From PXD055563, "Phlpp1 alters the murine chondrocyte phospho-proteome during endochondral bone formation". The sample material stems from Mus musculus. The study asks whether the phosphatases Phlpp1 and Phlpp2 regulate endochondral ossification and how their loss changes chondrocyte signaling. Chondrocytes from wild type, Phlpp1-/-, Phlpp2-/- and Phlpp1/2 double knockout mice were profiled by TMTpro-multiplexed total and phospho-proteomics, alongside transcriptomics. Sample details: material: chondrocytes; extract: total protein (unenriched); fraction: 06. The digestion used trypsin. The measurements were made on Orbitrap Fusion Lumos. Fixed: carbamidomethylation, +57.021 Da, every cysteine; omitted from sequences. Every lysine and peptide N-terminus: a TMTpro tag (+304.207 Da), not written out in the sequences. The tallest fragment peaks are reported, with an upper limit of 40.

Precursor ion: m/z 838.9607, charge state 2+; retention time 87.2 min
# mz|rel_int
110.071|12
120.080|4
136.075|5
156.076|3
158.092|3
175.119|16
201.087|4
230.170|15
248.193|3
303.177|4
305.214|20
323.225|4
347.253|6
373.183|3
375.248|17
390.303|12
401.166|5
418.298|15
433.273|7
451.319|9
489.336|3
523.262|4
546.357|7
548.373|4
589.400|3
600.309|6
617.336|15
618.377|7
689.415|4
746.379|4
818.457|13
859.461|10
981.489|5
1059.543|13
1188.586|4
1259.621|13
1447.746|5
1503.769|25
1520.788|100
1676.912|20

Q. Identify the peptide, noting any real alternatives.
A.
1. IAEAEIENLSGAR | 99%

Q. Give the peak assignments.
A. 175.119 is y1, 303.177 is y3, 617.336 is y6, 746.379 is y7, 859.461 is y8, 1059.543 is y10, 1188.586 is y11, 1259.621 is y12, 418.298 is b1, 489.336 is b2, 618.377 is b3, 689.415 is b4, 818.457 is b5, 158.092 is y1-17, 373.183 is y4-17, 600.309 is y6-17, 390.303 is a1, 1676.912 is p, 401.166 is internal AEAE, 305.214 is cleaved tag

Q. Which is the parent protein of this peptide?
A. Deubiquitinase OTUD6B (Otud6b, Q8K2H2), residues 120 to 132.

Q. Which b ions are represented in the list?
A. b1, b2, b3, b4 and b5.

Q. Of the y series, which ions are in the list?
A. y1, y3, y6, y7, y8, y10, y11 and y12.

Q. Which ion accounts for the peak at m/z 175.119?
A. The peak at m/z 175.119 is assigned to y1, which represents the last residue (R), charge 1+.